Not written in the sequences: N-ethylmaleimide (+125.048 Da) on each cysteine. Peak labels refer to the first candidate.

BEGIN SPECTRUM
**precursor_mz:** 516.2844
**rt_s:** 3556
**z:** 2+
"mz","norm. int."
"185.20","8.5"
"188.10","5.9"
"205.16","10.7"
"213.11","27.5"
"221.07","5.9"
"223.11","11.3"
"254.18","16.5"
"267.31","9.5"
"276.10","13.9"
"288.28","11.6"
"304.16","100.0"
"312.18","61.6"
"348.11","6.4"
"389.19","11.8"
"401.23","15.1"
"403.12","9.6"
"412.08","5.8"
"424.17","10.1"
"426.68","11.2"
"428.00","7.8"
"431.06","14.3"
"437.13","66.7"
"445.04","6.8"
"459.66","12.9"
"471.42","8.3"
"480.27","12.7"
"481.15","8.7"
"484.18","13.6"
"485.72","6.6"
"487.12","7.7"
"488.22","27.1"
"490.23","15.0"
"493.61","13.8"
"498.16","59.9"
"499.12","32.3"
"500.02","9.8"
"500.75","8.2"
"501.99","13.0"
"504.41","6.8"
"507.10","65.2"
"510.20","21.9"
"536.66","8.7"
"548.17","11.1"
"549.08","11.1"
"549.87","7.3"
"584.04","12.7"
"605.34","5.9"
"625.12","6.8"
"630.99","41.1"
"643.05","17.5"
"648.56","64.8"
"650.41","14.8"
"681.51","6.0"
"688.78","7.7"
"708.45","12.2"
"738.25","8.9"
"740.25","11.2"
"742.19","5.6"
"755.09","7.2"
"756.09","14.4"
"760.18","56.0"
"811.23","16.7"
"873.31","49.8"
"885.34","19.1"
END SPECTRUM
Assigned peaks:
276.10,y2 +EK
389.19,y3 +L
630.99,y5 +EL
760.18,y6 +E
873.31,y7 +L
437.13,y7++
643.05,b6
756.09,b7 +L
885.34,b8 +E
742.19,y6-H2O
625.12,b6-H2O
738.25,b7-H2O
501.99,y4 or a5
507.10,prec-H2O++
Possible identities:
* ASLEELLEK	0.99
Modified residues: none
Chemical formula: C45H78N10O17
Calculated mass: 1030.5546 Da
Explained intensity: 32%
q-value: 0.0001
Order taken from the database: A1-S2, E5-L6

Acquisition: Peptides were generated by digestion with trypsin. Note that the data were acquired on Orbitrap Fusion Lumos with CID fragmentation. MS2 resolution: low (0.5 m/z tolerance).